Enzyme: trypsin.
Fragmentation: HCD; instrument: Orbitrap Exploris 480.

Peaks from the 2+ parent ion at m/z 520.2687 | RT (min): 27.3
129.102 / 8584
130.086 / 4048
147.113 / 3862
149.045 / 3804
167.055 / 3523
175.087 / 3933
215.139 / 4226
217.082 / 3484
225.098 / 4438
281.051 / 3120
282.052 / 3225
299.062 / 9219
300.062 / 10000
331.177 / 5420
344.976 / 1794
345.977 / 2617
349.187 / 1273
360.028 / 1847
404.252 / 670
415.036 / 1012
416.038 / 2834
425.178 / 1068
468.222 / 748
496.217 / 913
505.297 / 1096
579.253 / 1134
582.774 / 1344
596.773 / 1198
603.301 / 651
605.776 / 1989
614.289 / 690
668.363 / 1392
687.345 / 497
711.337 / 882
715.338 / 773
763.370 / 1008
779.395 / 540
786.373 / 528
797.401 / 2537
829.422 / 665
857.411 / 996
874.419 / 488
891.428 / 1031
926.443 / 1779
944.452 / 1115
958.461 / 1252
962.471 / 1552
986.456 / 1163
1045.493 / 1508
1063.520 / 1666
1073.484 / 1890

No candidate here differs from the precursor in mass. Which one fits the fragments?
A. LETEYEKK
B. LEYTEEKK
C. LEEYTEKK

Option: C; peptide: LEEYTEKK.

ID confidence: confident, 99%
What each peak is:
147.113  y1
404.252  y3
505.297  y4
668.363  y5
797.401  y6
926.443  y7
129.102  y1-H2O
130.086  y1-NH3
779.395  y6-H2O
215.139  a2